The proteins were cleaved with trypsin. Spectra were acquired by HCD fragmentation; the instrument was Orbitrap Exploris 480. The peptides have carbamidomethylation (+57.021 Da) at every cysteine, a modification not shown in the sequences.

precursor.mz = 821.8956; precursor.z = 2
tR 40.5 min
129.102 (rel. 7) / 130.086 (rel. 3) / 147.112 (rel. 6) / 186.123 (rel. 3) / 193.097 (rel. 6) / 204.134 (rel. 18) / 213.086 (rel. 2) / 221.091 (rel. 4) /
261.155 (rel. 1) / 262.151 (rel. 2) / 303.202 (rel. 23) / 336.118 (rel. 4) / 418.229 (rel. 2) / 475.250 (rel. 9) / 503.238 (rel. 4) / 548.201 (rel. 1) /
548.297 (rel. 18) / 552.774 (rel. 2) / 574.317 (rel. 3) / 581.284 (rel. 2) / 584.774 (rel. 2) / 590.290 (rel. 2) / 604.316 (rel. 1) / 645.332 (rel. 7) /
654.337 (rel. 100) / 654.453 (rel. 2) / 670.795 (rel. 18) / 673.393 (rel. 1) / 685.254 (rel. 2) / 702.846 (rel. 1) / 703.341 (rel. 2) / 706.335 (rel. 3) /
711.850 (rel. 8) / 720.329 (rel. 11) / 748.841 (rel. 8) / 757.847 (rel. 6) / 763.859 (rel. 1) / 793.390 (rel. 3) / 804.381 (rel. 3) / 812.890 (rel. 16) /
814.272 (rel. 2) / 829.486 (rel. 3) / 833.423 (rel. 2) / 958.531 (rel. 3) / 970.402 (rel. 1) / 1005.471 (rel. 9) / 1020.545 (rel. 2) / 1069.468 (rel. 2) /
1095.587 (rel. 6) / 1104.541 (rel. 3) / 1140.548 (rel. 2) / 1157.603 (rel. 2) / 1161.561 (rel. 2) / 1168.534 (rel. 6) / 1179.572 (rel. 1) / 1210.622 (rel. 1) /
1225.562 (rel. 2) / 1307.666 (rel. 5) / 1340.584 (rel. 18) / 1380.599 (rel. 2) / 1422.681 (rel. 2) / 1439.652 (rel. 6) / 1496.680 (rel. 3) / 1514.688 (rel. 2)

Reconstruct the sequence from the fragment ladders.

Neutral precursor mass: 1641.777 Da, from m/z 821.8956 at charge 2+.

Here is the y series, read from the C-terminus and starting from water plus a proton (19.018):
y1 147.112: +128.094 = K
y2 204.134: +57.022 = G
y3 303.202: +99.068 = V
y4 418.229: +115.027 = D
y5 475.250: +57.021 = G
y6 574.317: +99.067 = V
y8 829.486: +255.169 = a gap that may be R + V (this step gives no order)
y9 958.531: +129.045 = E
y10 1095.587: +137.056 = H
y11 1210.622: +115.035 = D
y12 1307.666: +97.044 = P
From the final y ion to the full peptide (MH+): 335.12 = a stretch that the mass alone does not identify

Reading the b ions from the N-terminus, with a proton (1.007) as the start:
b2 221.091: +220.084 = a gap that may be G + Y (this step gives no order)
b3 336.118: +115.027 = D
b5 548.201: +212.083 = a gap that may be D + P (this step gives no order)
b6 685.254: +137.053 = H
b8 970.402: +285.148 = a gap that may be E + R, or V + W (this step gives no order)
b9 1069.468: +99.066 = V
b10 1168.534: +99.066 = V
b11 1225.562: +57.028 = G
b12 1340.584: +115.022 = D
b13 1439.652: +99.068 = V
b14 1496.680: +57.028 = G
Between the last b ion and the whole peptide (MH+ - H2O): 128.09 = K

From b 970.402, y 829.486 and the neutral mass: 156.10 = R

What the steps support is (220.084 Da)DPDHERVVGDVGK; they leave the rest open.

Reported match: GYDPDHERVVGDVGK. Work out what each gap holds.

220.084 = GY (calculated 220.085)
The peptide's calculated mass is 1641.775 Da.

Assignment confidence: high, 99%
Peak assignments: 129.102 -> y1-H2O | 130.086 -> y1-NH3 | 147.112 -> y1 | 186.123 -> y2-H2O | 193.097 -> a2 | 204.134 -> y2 | 213.086 -> internal DP | 221.091 -> b2 | 303.202 -> y3 | 336.118 -> b3 | 418.229 -> y4 | 475.250 -> y5 | 548.201 -> b5 | 548.297 -> y10++ | 574.317 -> y6 | 584.774 -> b10++ | 645.332 -> y12-H2O++ | 654.337 -> y12++ | 670.795 -> b12++ | 685.254 -> b6 | 702.846 -> y13-H2O++ | 703.341 -> y13-NH3++ | 711.850 -> y13++ | 720.329 -> b13++ | 748.841 -> b14++ | 812.890 -> parent-H2O++ | 829.486 -> y8 | 958.531 -> y9 | 970.402 -> b8 | 1069.468 -> b9 | 1095.587 -> y10 | 1140.548 -> a10 | 1168.534 -> b10 | 1210.622 -> y11 | 1225.562 -> b11 | 1307.666 -> y12 | 1340.584 -> b12 | 1439.652 -> b13 | 1496.680 -> b14